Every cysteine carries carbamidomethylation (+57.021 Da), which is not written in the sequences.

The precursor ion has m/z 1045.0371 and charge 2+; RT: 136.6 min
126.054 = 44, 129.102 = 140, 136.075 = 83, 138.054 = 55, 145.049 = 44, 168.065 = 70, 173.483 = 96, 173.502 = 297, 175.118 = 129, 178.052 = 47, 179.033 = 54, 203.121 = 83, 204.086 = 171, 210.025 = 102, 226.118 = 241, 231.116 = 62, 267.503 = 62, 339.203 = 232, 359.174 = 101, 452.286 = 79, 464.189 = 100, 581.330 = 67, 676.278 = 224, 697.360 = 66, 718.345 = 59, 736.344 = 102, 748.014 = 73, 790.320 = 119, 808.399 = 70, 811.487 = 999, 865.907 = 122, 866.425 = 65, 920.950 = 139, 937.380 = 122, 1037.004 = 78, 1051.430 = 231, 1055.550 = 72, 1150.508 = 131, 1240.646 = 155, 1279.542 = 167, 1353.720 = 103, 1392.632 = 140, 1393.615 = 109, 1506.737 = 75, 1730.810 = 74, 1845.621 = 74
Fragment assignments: 136.08 (Imm-Y), 175.12 (y1), 718.35 (b6-H2O), 736.34 (b6), 811.49 (y7), 1055.55 (y9), 1240.65 (y11), 1353.72 (y12)
Sequences that fit:
- DDYKTLINAEDPPMIVVR 90%
Formula: C92H149N23O30S
Calculated monoisotopic mass: 2088.0561 Da
Precursor mass error: +1.7 ppm
Source protein: Ras GTPase-activating-like protein IQGAP1 (Iqgap1, Q9JKF1)
Protein positions: 853-870
Observed mass: 2088.060 Da

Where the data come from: Sample: Mus musculus. The study asks why tumor-associated macrophages cross-present antigens poorly, linking this to hyperactive lysosomal cysteine protease activity, and tests a lysosome-targeted DNA nanodevice (E64-DNA) that inhibits these proteases in mouse tumor models. Proteomics compared whole-cell lysates of M1 and M2 bone marrow-derived macrophages and sorted M1-like and M2-like tumor-associated macrophages. Digestion protease: trypsin. Fragmentation was carried out by HCD, with Orbitrap Fusion Lumos as the instrument.